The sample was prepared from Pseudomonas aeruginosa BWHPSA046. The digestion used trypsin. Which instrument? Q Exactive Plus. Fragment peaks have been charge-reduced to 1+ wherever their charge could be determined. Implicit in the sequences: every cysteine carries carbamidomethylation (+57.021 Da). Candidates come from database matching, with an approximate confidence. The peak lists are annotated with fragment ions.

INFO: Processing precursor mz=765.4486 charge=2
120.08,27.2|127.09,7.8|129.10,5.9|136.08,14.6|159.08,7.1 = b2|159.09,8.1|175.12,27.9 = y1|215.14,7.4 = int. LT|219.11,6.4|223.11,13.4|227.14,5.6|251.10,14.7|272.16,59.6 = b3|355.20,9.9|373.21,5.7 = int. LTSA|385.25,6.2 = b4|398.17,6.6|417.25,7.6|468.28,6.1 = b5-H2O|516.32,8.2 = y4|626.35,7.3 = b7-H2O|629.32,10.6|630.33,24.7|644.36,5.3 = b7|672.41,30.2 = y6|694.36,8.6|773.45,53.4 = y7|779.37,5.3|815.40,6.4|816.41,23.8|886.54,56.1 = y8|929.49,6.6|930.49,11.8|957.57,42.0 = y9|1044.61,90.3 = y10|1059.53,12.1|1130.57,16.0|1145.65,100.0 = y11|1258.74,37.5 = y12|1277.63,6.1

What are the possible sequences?
TGILTSAITGVLLDR
Match probability: 99%

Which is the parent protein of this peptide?
Hydrogen cyanide synthase subunit HcnC (hcnC, G3XD12), residues 372 to 386.

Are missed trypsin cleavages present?
No missed cleavages.